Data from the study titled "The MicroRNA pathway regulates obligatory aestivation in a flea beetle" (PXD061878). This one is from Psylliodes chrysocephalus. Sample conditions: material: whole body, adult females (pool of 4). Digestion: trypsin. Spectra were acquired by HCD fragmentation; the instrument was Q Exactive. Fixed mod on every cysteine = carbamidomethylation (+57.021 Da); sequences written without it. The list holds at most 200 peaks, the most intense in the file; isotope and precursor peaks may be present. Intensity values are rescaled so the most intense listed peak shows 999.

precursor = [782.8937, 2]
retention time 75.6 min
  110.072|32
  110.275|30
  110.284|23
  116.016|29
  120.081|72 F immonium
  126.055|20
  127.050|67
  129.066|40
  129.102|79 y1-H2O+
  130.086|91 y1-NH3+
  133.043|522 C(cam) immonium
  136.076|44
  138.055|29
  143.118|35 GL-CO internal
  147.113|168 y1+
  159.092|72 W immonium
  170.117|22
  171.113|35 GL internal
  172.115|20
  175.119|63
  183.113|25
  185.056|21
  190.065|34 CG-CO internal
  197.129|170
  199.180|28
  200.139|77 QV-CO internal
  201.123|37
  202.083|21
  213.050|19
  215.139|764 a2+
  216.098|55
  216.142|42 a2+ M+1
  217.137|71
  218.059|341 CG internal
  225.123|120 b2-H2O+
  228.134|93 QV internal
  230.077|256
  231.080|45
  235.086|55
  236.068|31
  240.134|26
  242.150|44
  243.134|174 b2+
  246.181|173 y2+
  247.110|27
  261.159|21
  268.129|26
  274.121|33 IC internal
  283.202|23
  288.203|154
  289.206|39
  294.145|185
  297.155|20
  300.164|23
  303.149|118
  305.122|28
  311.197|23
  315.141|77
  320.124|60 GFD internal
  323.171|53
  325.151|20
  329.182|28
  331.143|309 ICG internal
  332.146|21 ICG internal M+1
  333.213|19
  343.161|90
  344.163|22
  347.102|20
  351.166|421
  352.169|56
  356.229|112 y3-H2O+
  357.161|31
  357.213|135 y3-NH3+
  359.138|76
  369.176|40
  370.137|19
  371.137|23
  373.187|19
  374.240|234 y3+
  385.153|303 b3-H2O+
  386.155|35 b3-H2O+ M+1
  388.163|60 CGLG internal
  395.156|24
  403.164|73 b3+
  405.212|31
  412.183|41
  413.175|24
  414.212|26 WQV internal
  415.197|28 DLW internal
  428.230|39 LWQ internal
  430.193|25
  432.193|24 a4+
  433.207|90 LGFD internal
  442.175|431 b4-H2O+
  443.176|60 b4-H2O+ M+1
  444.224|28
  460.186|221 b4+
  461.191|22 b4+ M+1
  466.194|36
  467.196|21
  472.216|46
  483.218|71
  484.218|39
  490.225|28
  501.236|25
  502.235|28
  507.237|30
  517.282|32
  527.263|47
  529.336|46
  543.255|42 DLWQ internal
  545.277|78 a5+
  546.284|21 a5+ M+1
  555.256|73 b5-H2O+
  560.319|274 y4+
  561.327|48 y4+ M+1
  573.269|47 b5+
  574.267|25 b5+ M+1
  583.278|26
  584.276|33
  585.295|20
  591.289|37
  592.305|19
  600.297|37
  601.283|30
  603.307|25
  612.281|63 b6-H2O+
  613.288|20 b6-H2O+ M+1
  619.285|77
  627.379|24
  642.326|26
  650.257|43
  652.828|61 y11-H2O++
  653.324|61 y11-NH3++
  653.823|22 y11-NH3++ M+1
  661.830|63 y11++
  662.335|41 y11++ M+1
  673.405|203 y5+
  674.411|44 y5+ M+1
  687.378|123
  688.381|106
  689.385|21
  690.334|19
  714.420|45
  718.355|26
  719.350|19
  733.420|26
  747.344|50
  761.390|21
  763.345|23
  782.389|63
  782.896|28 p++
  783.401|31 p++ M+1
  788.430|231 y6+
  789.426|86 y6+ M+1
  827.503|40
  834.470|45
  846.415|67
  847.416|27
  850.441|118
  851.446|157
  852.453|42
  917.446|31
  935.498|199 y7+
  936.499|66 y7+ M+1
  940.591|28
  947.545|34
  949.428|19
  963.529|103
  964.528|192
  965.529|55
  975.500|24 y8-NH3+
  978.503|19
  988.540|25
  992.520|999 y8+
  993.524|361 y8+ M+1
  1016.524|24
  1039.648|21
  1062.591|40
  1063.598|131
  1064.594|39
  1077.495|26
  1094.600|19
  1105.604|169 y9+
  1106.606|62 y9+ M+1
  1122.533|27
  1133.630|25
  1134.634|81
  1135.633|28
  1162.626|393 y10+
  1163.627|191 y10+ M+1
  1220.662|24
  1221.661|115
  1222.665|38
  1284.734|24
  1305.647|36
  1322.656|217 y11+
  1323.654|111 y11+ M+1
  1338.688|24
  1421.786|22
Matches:
#1 EICGLGFDLWQVK - very high, 99%
Modifications: only the fixed ones | Formula: C72H109N17O20S | Precursor error: -1.7 ppm | Share of listed intensity explained: 60% | Bond coverage: 11 of 12 | Precursor neutral mass: 1563.773 Da | Order taken from the database: E1-I2
Likely co-fragmented peptide: DNLSAVLYGINDLR/2 at m/z 781.91, with y1+ (175.12); b2+ (230.08); y2+ (288.20); b3+ (343.16); b4+ (430.19); b6+ (600.30); y6+ (687.38); y7+ (850.44); y8+ (963.53); y9+ (1062.59); y10+ (1133.63); y11+ (1220.66)